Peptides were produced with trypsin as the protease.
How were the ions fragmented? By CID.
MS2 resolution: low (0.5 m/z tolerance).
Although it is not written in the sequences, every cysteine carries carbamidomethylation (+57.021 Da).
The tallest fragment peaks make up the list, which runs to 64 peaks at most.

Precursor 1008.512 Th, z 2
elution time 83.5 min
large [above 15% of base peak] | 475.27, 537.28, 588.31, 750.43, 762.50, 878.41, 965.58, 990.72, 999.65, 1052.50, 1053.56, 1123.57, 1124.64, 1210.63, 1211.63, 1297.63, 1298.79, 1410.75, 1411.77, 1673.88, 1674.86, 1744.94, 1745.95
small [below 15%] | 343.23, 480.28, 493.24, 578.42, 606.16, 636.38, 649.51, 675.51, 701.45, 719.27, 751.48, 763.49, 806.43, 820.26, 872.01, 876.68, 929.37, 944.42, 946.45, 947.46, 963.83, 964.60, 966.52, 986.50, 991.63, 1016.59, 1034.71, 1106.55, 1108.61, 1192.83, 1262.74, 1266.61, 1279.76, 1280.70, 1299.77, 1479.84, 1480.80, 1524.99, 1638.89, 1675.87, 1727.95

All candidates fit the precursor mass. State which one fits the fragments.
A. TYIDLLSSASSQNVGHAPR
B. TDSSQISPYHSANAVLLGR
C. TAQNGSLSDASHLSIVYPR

TYIDLLSSASSQNVGHAPR, candidate A. The matched b and y ions number 26 for A, 3 for B and 1 for C.

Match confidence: firm, 99%
Ions assigned: {"343.23": "y3", "475.27": "b4-H2O", "480.28": "y4", "493.24": "b4", "537.28": "y5", "578.42": "a5", "588.31": "b5-H2O", "606.16": "y12^2 or b5", "636.38": "y6", "649.51": "y13^2", "701.45": "b6-H2O", "719.27": "b6", "750.43": "y7", "751.48": "y7+i", "762.50": "y15^2", "806.43": "b7", "820.26": "y16^2", "876.68": "y17^2", "878.41": "y8", "946.45": "b9-H2O", "964.60": "b9", "965.58": "y9", "966.52": "y9+i", "999.65": "precursor-H2O^2", "1052.50": "y10", "1053.56": "y10+i", "1106.55": "y11-NH3", "1123.57": "y11", "1124.64": "y11+i", "1210.63": "y12", "1211.63": "y12+i", "1266.61": "b12", "1297.63": "y13", "1298.79": "y13+i", "1410.75": "y14", "1411.77": "y14+i", "1479.84": "b14", "1480.80": "b14+i", "1638.89": "y16", "1673.88": "b16", "1674.86": "b16+i", "1727.95": "b17-NH3", "1744.94": "b17", "1745.95": "b17+i"}